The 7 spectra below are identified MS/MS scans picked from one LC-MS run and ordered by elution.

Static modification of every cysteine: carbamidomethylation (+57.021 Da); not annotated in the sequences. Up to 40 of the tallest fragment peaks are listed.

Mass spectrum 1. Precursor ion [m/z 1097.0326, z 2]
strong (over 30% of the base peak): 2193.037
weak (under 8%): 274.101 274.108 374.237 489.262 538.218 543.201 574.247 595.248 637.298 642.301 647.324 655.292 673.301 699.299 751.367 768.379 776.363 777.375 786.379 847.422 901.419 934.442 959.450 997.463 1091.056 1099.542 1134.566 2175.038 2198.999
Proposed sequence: SLGDNSVLDGTTVSAESADLNK
Confidence in the match: 0.90
Interpreted peaks: 274.101 [internal DGT]; 374.237 [y3]; 489.262 [y4]; 574.247 [b6]; 647.324 [y6]; 655.292 [b7-H2O]; 673.301 [b7]; 768.379 [b8-H2O]; 776.363 [y7]; 786.379 [b8]; 847.422 [y8]; 901.419 [b9]; 934.442 [y9]; 959.450 [y19-H2O 2+]; 1134.566 [y11]; 2193.037 [parent]

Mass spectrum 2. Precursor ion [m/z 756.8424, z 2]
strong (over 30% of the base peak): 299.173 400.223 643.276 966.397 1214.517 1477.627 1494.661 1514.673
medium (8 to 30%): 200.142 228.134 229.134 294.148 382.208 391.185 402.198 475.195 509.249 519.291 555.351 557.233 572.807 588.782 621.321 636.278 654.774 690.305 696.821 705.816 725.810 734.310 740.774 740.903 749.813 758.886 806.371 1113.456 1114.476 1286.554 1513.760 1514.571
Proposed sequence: NLATFCQTWDEK
Confidence in the match: 0.99
Interpreted peaks: 200.142 [a2]; 228.134 [b2]; 299.173 [b3]; 382.208 [b4-H2O]; 391.185 [y3]; 400.223 [b4]; 475.195 [y7-NH3 2+]; 557.233 [y8 2+]; 643.276 [y10 2+]; 690.305 [b6-NH3]; 806.371 [y6]; 966.397 [y7]; 1113.456 [y8]; 1214.517 [y9]

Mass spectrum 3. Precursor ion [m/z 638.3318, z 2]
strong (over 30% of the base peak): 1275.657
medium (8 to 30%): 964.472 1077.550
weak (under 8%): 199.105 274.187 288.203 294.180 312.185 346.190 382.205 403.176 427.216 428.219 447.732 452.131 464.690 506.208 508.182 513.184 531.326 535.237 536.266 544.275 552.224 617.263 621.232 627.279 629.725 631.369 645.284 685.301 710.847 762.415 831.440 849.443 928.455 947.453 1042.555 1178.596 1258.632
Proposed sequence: PTIDSMTLEIR
Confidence in the match: 0.99
Interpreted peaks: 199.105 [b2]; 288.203 [y2]; 294.180 [b3-H2O]; 312.185 [b3]; 427.216 [b4]; 627.279 [b6-H2O]; 631.369 [y5]; 645.284 [b6]; 762.415 [y6]; 831.440 [y7-H2O]; 849.443 [y7]; 947.453 [y8-NH3]; 964.472 [y8]; 1077.550 [y9]; 1178.596 [y10]; 1275.657 [parent]

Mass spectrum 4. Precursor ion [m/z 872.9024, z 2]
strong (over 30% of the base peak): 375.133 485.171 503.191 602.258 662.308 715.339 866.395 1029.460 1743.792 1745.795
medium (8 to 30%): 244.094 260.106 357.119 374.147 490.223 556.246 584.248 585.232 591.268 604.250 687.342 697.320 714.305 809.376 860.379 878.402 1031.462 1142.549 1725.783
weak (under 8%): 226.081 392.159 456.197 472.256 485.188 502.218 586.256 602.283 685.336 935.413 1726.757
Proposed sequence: ENMQVLYGFATDAER with an M+1 precursor
Confidence in the match: 0.99
Interpreted peaks: 226.081 [b2-H2O]; 244.094 [b2]; 260.106 [internal MQ]; 357.119 [b3-H2O]; 374.147 [internal NMQ]; 375.133 [b3]; 472.256 [internal MQVL]; 490.223 [y4]; 503.191 [b4]; 584.248 [b5-H2O]; 585.232 [b5-NH3]; 591.268 [y5]; 602.258 [b5]; 662.308 [y6]; 685.336 [y12 2+]; 687.342 [a6]; 697.320 [b6-H2O]; 715.339 [b6]; 809.376 [y7]; 866.395 [y8]; 878.402 [b7]; 935.413 [b8]; 1029.460 [y9]; 1142.549 [y10]; 1743.792 [parent]

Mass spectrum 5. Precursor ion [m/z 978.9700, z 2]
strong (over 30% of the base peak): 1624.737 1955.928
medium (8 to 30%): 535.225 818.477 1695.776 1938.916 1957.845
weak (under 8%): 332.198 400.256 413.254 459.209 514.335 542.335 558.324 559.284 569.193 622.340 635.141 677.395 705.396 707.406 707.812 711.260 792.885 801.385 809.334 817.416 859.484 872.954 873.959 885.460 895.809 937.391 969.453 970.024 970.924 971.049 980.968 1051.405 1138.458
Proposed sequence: LFAPIYLSNECINNCK with an M+1 precursor
Confidence in the match: 0.90
Interpreted peaks: 332.198 [b3]; 514.335 [a5]; 535.225 [y4]; 542.335 [b5]; 705.396 [b6]; 707.812 [y11 2+]; 818.477 [b7]; 937.391 [y7]; 969.453 [parent-H2O 2+]; 1138.458 [y9]; 1624.737 [y13]; 1695.776 [y14]; 1955.928 [parent]

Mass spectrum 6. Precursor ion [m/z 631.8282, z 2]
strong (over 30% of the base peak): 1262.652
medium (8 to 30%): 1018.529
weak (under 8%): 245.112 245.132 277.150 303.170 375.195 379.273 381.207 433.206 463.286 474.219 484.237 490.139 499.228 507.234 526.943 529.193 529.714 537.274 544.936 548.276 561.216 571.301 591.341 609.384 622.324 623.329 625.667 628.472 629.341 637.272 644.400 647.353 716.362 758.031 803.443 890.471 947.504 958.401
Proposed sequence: PFAGSGVMDLLR
Confidence in the match: 0.90
Interpreted peaks: 245.132 [b2]; 499.228 [b6-H2O]; 623.329 [parent-NH3 2+]; 629.341 [y5-H2O]; 647.353 [y5]; 803.443 [y7]; 890.471 [y8]; 947.504 [y9]; 1018.529 [y10]; 1262.652 [parent]

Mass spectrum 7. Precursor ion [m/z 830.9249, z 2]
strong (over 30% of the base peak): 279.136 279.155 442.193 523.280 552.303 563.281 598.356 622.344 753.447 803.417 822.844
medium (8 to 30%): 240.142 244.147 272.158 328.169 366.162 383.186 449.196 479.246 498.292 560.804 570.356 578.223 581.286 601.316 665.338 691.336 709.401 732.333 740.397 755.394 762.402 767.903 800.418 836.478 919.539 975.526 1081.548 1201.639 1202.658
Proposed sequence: TYTTLPQTLTVYPY
Confidence in the match: 0.85
Interpreted peaks: 279.136 [y2]; 366.162 [b3]; 442.193 [y3]; 449.196 [b4-H2O]; 479.246 [internal YTTL]; 755.394 [y6]; 1081.548 [y9]; 1201.639 [b11-H2O]

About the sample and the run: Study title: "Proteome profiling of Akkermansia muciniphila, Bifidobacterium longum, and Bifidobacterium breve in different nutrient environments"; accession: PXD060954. Species sampled: Akkermansia muciniphila ATCC BAA-835. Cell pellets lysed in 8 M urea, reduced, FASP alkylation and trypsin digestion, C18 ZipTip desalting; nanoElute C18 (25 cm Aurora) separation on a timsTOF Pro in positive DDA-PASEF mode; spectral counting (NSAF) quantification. Sample details: strain: ATCC BAA-835; treatment: monoculture; medium: BHI base medium; material: cell pellet; time: 24 h. Digestion was done with trypsin. Measurements were performed with timsTOF Pro as the instrument.